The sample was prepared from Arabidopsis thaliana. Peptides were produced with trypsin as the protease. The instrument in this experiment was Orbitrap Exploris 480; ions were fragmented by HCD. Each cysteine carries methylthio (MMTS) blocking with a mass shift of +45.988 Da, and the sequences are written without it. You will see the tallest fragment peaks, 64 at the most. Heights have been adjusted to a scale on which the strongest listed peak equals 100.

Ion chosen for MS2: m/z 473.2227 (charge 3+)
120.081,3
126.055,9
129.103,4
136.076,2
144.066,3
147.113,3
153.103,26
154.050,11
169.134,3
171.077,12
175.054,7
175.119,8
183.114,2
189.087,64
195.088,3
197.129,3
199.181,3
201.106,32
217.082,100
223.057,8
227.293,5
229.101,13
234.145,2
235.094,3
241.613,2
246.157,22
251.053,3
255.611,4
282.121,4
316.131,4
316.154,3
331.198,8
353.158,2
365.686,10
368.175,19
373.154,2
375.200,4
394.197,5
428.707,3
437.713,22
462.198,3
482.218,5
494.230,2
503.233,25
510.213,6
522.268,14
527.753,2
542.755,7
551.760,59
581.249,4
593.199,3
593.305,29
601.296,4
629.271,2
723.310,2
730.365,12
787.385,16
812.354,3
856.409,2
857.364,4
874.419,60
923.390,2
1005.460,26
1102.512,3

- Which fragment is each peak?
  175.119: y1
246.157: y2
375.200: y3
522.268: y4
593.305: y5
730.365: y6
365.686: y6++
787.385: y7
394.197: y7++
874.419: y8
437.713: y8++
1005.460: y9
503.233: y9++
1102.512: y10
551.760: y10++
368.175: y10+++
601.296: y11++
217.082: b2
316.154: b3
856.409: y8-H2O
428.707: y8-H2O++
494.230: y9-H2O++
542.755: y10-H2O++
189.087: a2
169.134: internal VP-CO
195.088: internal GH
197.129: internal VP
201.106: internal PM-CO
229.101: internal PM
282.121: internal SGH
316.131: internal PMS
353.158: internal SGHA
373.154: internal PMSG
510.213: internal PMSGH
581.249: internal PMSGHA
120.081: imm. F

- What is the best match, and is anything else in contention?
  SEVPMSGHAFEAR (confidence 0.99)